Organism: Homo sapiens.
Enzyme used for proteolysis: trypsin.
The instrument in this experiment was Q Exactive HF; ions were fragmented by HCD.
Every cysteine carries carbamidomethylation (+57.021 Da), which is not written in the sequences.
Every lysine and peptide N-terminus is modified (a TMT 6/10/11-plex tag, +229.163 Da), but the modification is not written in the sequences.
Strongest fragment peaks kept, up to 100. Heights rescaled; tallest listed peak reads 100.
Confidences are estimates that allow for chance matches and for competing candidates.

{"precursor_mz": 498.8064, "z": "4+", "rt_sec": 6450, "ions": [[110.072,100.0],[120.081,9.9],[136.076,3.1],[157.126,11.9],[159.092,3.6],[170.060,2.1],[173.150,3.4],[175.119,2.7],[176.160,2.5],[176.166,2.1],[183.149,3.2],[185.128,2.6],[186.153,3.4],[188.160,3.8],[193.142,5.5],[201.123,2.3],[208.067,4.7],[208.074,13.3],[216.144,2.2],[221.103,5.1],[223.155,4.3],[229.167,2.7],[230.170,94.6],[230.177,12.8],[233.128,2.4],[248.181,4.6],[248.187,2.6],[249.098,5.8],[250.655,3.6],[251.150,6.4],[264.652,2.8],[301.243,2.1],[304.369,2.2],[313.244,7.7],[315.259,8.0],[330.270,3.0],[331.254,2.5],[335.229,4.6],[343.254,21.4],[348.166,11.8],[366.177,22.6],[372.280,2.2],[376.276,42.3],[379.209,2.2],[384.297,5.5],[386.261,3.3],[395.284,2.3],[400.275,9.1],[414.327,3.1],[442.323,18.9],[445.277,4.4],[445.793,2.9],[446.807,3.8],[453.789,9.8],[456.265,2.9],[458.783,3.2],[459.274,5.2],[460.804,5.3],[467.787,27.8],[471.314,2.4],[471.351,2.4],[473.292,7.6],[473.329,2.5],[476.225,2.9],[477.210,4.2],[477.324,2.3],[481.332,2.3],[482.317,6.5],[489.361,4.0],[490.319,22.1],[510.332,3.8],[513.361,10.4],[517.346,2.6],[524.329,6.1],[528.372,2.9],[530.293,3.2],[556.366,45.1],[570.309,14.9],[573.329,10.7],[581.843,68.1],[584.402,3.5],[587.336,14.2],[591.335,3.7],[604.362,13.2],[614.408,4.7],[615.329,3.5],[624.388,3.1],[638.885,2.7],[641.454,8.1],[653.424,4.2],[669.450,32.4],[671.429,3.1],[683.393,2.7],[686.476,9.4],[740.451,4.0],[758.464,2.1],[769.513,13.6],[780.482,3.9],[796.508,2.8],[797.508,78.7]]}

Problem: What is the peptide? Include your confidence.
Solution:
1) LVNLQHLDLLNNK (confidence 0.99)

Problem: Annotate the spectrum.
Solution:
ion	m/z
y1 +K	376.276
y2 +N	490.319
y3 +N	604.362
b1 +L	343.254
b2 +V	442.323
b3 +N	556.366
b4 +L	669.450
b5 +Q	797.508
b6^2+ +H	467.787
b7^2+ +L	524.329
b8^2+ +D	581.843
y2-NH3	473.292
y3-NH3	587.336
b5-NH3	780.482
b6-H2O^2+	458.783
b6-NH3^2+	459.274
b8-NH3^2+	573.329
a1	315.259
a2	414.327
a3	528.372
a4	641.454
a5	769.513
internal-HL-CO	223.155
internal-HL	251.150
internal-HLD	366.177
internal-LQH	379.209
Imm-H	110.072
cleaved tag	230.170

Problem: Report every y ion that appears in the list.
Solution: y1, y2 and y3.

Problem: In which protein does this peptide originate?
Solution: Leucine-rich repeat-containing protein 59 (LRRC59, Q96AG4), residues 84 to 96.